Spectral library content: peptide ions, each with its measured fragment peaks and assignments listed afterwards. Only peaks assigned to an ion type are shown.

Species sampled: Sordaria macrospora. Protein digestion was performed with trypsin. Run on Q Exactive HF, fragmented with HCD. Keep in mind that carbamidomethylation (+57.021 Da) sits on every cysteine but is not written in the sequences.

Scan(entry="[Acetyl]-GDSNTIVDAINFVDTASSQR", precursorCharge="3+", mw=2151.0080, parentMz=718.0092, ions=[(157.134, 2, "internal AI-CO"), (175.119, 11, "y1"), (185.128, 2, "internal AI"), (187.145, 8, "internal TI-CO"), (198.089, 5, "internal NT-H2O"), (202.082, 5, "internal SN"), (215.067, 14, "b2"), (215.104, 11, "internal VD"), (215.140, 5, "internal TI"), (216.098, 10, "internal NT"), (228.134, 5, "internal IN"), (234.124, 11, "internal NF-CO"), (262.119, 8, "internal NF"), (274.104, 8, "a3"), (284.088, 10, "b3-H2O"), (286.140, 15, "internal VDA"), (300.157, 2, "internal DAI"), (302.099, 11, "b3"), (316.166, 3, "y6-H2O 2+"), (328.186, 7, "internal IVD"), (361.187, 3, "internal NFV"), (390.210, 8, "y3"), (398.130, 6, "b4-H2O"), (399.224, 6, "internal IVDA"), (416.143, 4, "b4"), (477.242, 26, "y4"), (499.179, 47, "b5-H2O"), (517.190, 33, "b5"), (548.280, 21, "y5"), (612.262, 22, "b6-H2O"), (613.249, 9, "b6-NH3"), (630.276, 7, "b6"), (649.327, 41, "y6"), (711.332, 3, "b7-H2O"), (712.317, 3, "b7-NH3"), (729.335, 2, "b7"), (746.341, 8, "y7-H2O"), (764.354, 100, "y7"), (826.361, 5, "b8-H2O"), (827.345, 6, "b8-NH3"), (845.408, 6, "y8-H2O"), (863.423, 44, "y8"), (897.390, 11, "b9-H2O"), (1010.488, 20, "y9"), (1107.506, 6, "y10-NH3"), (1124.536, 34, "y10"), (1237.618, 2, "y11"), (1308.658, 2, "y12")])
Estimated confidence: secure

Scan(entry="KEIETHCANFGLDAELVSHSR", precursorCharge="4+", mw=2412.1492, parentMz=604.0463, ions=[(175.120, 14, "y1"), (187.072, 6, "internal DA"), (201.087, 7, "internal AE"), (204.080, 5, "internal CA-CO"), (215.140, 9, "internal EI-CO"), (225.098, 12, "internal SH"), (225.122, 2, "internal EI-H2O"), (229.119, 6, "internal LD"), (232.075, 2, "internal CA"), (234.123, 4, "internal NF-CO"), (239.113, 2, "internal TH"), (240.134, 7, "b2-H2O"), (241.117, 5, "b2-NH3"), (243.134, 5, "internal EI"), (243.625, 2, "y4 2+"), (258.145, 3, "b2"), (262.119, 5, "internal NF"), (262.151, 16, "y2"), (286.139, 7, "internal GLD"), (316.114, 7, "internal DAE"), (382.184, 2, "y3-NH3"), (399.210, 21, "y3"), (433.208, 6, "internal FGLD"), (468.229, 3, "y4-H2O"), (469.216, 7, "y4-NH3"), (486.243, 100, "y4"), (500.271, 2, "b4"), (567.300, 2, "y5-H2O"), (568.287, 7, "y5-NH3"), (585.311, 83, "y5"), (601.326, 2, "b5"), (644.292, 6, "b11 2+"), (680.384, 2, "y6-H2O"), (698.397, 52, "y6"), (721.359, 2, "b6-NH3"), (738.374, 8, "b6"), (749.841, 2, "b13-NH3 2+"), (758.351, 6, "b13 2+"), (793.864, 2, "b14 2+"), (809.423, 6, "y7-H2O"), (827.440, 22, "y7"), (898.478, 17, "y8"), (969.444, 4, "b8"), (1013.504, 24, "y9"), (1083.495, 3, "b9"), (1183.603, 7, "y11")])
Estimated confidence: secure

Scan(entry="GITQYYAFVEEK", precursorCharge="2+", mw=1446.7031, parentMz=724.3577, ions=[(101.072, 9, "imm Q"), (120.081, 24, "imm F"), (129.103, 39, "y1-H2O"), (130.087, 7, "y1-NH3"), (136.076, 72, "imm Y"), (143.118, 100, "a2"), (147.113, 38, "y1"), (171.113, 34, "b2"), (215.139, 8, "internal IT"), (230.114, 54, "internal TQ"), (235.110, 8, "internal YA"), (244.166, 11, "a3"), (247.146, 9, "internal FV"), (254.150, 11, "b3-H2O"), (258.145, 26, "y2-H2O"), (272.159, 15, "b3"), (276.155, 30, "y2"), (387.187, 34, "y3-H2O"), (393.177, 8, "internal TQY"), (398.171, 12, "internal YYA"), (405.196, 27, "y3"), (504.268, 27, "y4"), (651.332, 34, "y5"), (722.373, 32, "y6"), (885.448, 46, "y7"), (927.436, 11, "b8-NH3"), (1048.504, 69, "y8")])
Estimated confidence: secure